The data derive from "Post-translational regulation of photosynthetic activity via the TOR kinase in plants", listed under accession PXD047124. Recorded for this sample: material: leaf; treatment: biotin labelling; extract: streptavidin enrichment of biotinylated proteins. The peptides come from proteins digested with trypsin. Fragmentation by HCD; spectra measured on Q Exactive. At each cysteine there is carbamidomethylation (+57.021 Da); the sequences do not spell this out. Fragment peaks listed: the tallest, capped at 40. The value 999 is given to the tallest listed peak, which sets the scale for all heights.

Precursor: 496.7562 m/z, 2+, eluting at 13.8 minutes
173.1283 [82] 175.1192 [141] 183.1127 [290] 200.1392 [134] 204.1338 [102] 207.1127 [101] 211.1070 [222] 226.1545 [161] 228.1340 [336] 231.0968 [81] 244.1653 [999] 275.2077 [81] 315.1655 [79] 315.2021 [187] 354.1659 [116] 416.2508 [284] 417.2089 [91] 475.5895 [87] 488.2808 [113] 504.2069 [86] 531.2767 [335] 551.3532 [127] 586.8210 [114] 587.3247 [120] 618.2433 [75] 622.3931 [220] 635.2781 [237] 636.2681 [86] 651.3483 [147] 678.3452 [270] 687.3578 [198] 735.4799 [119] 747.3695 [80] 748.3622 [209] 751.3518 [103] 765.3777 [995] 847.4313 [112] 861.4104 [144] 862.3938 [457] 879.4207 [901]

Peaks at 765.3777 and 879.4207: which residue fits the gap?
Gap of 114.0430 observed, consistent with residue mass 114.0429 for asparagine (N).

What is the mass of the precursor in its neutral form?
M = (m/z − 1.00728) × 2 = 991.498 Da.

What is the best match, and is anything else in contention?
INSFDTAPK - 0.99

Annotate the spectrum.
y2 244.1653
y3 315.2021
y4 416.2508
y5 531.2767
y6 678.3452
y7 765.3777
y8 879.4207
b2 228.1340
b3 315.1655
y2-H2O 226.1545
y7-H2O 747.3695
y8-H2O 861.4104
y8-NH3 862.3938
b2-NH3 211.1070
a2 200.1392

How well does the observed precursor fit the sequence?
Calculation gives m/z 496.7560, hence an error of +0.4 ppm.

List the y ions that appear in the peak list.
y2, y3, y4, y5, y6, y7 and y8.